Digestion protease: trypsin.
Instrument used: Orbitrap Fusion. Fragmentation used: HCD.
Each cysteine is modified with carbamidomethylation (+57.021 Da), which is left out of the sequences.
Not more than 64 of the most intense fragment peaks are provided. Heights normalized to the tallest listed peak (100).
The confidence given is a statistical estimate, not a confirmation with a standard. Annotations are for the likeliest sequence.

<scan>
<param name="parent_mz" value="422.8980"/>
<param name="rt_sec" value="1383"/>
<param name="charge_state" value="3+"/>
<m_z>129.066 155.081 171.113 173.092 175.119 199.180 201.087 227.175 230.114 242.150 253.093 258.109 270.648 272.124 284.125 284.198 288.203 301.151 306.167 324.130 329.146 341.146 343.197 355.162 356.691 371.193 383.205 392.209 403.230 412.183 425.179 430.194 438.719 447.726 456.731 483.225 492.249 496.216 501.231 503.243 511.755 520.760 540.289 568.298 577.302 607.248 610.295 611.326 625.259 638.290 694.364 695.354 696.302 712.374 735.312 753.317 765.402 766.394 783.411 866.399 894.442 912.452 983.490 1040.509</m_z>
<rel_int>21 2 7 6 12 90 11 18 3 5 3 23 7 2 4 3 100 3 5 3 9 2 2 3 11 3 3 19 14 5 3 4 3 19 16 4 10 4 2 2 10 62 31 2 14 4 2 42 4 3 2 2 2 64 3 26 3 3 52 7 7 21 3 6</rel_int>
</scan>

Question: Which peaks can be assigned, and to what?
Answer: 175.12: y1, 288.20: y2, 403.23: y3, 540.29: y4, 270.65: y4^2, 611.33: y5, 306.17: y5^2, 712.37: y6, 356.69: y6^2, 783.41: y7, 392.21: y7^2, 912.45: y8, 456.73: y8^2, 983.49: y9, 492.25: y9^2, 1040.51: y10, 520.76: y10^2, 577.30: y11^2, 227.18: b2, 284.20: b3, 694.36: y6-H2O, 695.35: y6-NH3, 765.40: y7-H2O, 383.21: y7-H2O^2, 894.44: y8-H2O, 447.73: y8-H2O^2, 511.76: y10-H2O^2, 568.30: y11-H2O^2, 199.18: a2, 129.07: internal-GA, 155.08: internal-AT-H2O, 171.11: internal-LG, 173.09: internal-AT, 201.09: internal-AE, 242.15: internal-LGA, 253.09: internal-HD, 258.11: internal-GAE, 272.12: internal-AEA, 324.13: internal-AHD, 329.15: internal-GAEA, 371.19: internal-LGAE, 425.18: internal-TAHD

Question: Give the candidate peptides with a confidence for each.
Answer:
1) LLGAEATAHDIR: 99%

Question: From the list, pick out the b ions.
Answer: b2 and b3.